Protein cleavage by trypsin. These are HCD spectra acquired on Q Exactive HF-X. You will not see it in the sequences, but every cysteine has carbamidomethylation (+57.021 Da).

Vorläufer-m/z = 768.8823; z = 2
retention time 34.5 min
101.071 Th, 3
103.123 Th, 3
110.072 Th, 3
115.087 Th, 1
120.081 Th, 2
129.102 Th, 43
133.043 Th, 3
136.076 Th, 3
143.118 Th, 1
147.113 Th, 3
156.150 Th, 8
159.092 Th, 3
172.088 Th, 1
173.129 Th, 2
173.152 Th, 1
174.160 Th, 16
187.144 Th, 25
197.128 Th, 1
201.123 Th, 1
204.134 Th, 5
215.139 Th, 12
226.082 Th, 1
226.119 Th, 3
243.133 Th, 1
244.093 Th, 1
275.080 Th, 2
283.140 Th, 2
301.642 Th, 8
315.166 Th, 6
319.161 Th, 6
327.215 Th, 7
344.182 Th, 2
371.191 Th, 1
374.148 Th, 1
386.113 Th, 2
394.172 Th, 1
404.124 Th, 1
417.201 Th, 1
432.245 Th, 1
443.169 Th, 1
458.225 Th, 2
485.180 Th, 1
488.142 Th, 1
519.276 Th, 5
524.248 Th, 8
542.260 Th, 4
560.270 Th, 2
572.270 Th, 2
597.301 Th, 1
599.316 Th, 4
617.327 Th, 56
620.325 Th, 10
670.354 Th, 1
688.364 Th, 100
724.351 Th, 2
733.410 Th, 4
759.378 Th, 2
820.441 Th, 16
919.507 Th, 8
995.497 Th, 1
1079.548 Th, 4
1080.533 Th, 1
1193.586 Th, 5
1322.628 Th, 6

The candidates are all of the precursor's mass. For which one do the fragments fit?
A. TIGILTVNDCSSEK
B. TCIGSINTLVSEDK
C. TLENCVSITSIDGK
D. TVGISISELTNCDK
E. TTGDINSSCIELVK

C fits best. Ion types: b and y; matched: 3 for A, 1 for B, 16 for C, 2 for D and 1 for E.

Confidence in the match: firm, 99%
Explained peaks: 129.102 (y1-18); 187.144 (a2); 820.441 (y8); 215.139 (b2); 620.325 (y6); 919.507 (y9); 319.161 (y3); 1322.628 (y12); 204.134 (y2); 519.276 (y5); 1193.586 (y11); 733.410 (y7); 1079.548 (y10); 147.113 (y1); 133.043 (Imm-C(cam)); 344.182 (b3); 386.113 (internal ENC-18); 458.225 (b4); 404.124 (internal ENC); 417.201 (internal TSID); 432.245 (y4); 197.128 (b2-18); 374.148 (internal NCV); 597.301 (y11^2)